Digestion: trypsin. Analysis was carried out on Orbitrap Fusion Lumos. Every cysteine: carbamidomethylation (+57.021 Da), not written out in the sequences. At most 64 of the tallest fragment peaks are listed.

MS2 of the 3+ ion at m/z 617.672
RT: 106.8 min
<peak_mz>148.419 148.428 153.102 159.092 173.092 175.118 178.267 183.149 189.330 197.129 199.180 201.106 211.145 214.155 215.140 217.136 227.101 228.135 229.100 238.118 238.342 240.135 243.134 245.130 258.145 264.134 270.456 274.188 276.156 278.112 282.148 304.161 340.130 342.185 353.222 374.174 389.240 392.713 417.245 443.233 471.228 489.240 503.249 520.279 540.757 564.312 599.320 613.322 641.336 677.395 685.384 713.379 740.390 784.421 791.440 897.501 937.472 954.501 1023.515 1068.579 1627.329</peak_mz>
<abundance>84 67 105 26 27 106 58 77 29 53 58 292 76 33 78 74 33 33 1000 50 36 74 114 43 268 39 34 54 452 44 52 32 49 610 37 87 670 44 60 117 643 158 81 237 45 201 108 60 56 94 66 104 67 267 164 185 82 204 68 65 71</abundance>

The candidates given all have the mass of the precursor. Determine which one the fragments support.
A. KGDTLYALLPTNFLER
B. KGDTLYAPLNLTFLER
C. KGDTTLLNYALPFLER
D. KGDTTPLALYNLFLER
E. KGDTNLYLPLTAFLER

D
Matched b and y fragment ions: 5 for A, 5 for B, 5 for C, 12 for D and 4 for E.

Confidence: 99%
Fragment ions:
mz,ion
175.118,y1
304.161,y2
417.245,y3
564.312,y4
677.395,y5
791.440,y6
954.501,y7
503.249,b5
713.379,b7
784.421,b8
392.713,b8++
897.501,b9
937.472,y7-NH3
685.384,a7